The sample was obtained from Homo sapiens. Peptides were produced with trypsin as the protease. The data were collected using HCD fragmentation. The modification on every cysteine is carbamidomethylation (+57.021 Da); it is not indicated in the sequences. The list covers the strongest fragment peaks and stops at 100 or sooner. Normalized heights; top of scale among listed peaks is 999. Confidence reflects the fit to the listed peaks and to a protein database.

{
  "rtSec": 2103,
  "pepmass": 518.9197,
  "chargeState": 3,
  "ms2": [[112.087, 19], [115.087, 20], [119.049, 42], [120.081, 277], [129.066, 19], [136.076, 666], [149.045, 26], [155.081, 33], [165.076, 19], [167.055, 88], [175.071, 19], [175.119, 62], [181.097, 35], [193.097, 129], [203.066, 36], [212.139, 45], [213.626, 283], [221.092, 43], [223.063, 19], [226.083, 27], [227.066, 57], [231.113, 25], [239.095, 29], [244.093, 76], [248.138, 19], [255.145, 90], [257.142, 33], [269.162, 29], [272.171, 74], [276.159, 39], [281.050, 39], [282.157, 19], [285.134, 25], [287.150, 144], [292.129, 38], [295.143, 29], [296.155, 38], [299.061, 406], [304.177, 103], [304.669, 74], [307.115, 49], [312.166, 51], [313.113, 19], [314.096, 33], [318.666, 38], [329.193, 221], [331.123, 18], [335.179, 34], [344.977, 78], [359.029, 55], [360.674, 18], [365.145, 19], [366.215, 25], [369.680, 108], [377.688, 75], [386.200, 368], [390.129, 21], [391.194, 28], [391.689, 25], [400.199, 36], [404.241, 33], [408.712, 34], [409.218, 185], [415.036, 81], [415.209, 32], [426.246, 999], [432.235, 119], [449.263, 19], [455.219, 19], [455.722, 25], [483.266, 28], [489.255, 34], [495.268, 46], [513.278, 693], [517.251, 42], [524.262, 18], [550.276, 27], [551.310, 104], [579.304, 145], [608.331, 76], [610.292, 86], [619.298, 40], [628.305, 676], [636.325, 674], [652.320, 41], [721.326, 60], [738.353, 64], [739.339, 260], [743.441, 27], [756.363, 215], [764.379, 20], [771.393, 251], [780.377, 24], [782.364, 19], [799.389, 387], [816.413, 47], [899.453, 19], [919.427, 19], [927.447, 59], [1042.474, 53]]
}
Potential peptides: {"FRQFGYQDSPGPR": "99%"}
Mods: none
Theoretical neutral mass: 1553.7375 Da
Precursor error: -0.2 ppm
Cleavages seen: 11 of 12
Identified fragments: 175.119 -> y1 +R | 272.171 -> y2 +P | 329.193 -> y3 +G | 426.246 -> y4 +P | 213.626 -> y4^2+ | 513.278 -> y5 +S | 257.142 -> y5^2+ | 628.305 -> y6 +D | 756.363 -> y7 +Q | 919.427 -> y8 +Y | 304.177 -> b2 +FR | 432.235 -> b3 +Q | 579.304 -> b4 +F | 636.325 -> b5 +G | 318.666 -> b5^2+ | 799.389 -> b6 +Y | 400.199 -> b6^2+ | 927.447 -> b7 +Q | 1042.474 -> b8 +D | 255.145 -> y2-17 | 312.166 -> y3-17 | 409.218 -> y4-17 | 495.268 -> y5-18 | 248.138 -> y5-18^2+ | 610.292 -> y6-18 | 738.353 -> y7-18 | 739.339 -> y7-17 | 369.680 -> y7-18^2+ | 287.150 -> b2-17 | 415.209 -> b3-17 | 619.298 -> b5-17 | 782.364 -> b6-17 | 391.194 -> b6-18^2+ | 455.219 -> b7-18^2+ | 404.241 -> a3 | 551.310 -> a4 | 608.331 -> a5 | 771.393 -> a6 | 899.453 -> a7 | 155.081 -> internal PG | 175.071 -> internal DS-28 | 193.097 -> internal GY-28 | 203.066 -> internal DS | 221.092 -> internal GY | 244.093 -> internal QD | 292.129 -> internal YQ | 313.113 -> internal QDS-18 | 331.123 -> internal QDS | 489.255 -> internal RQFG | 112.087 -> imm R-17 | 120.081 -> imm F | 136.076 -> imm Y